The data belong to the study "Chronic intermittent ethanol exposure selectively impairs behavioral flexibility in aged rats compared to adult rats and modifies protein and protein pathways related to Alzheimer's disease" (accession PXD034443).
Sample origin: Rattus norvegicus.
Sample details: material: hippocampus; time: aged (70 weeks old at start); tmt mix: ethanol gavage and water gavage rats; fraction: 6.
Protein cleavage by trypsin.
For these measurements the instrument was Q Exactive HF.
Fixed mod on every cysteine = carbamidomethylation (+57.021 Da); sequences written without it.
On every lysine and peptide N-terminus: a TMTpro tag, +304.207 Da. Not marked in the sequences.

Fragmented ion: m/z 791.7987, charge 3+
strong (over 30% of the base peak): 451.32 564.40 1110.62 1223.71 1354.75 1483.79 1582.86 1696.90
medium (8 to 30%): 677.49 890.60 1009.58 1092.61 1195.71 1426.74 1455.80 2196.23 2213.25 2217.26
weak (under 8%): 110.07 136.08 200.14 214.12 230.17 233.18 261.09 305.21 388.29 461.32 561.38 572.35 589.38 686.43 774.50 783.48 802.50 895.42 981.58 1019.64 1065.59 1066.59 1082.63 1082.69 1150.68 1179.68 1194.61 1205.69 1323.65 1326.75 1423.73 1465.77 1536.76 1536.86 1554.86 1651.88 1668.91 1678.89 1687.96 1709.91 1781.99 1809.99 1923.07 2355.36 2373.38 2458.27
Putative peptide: RQPPPETIMEVNLLK (confident)
PTMs: only the fixed ones; Elemental formula: C94[13C]14H183N23[15N]4O29S; Theoretical neutral mass: 2372.3747 Da; Precursor error: -0.2 ppm; Intensity explained: 81%; Species: Rattus norvegicus
Peaks accounted for: 451.32 [y_1], 564.40 [y_2], 677.49 [y_3], 890.60 [y_5], 1019.64 [y_6], 1150.68 [y_7], 1687.96 [y_12], 461.32 [b_1], 589.38 [b_2], 686.43 [b_3], 783.48 [b_4], 1009.58 [b_6], 1110.62 [b_7], 1223.71 [b_8], 1354.75 [b_9], 1483.79 [b_10], 1582.86 [b_11], 1696.90 [b_12], 1809.99 [b_13], 1923.07 [b_14], 774.50 [y_4-NH3], 572.35 [b_2-NH3], 1092.61 [b_7-H2O], 1205.69 [b_8-H2O], 1465.77 [b_10-H2O], 1678.89 [b_12-H2O], 561.38 [a_2], 981.58 [a_6], 1082.63 [a_7], 1195.71 [a_8], 1326.75 [a_9], 1455.80 [a_10], 1554.86 [a_11], 1668.91 [a_12], 1781.99 [a_13], 2373.38 [prec], 214.12 [internal VN], 261.09 [internal ME], 305.21 [tag ion]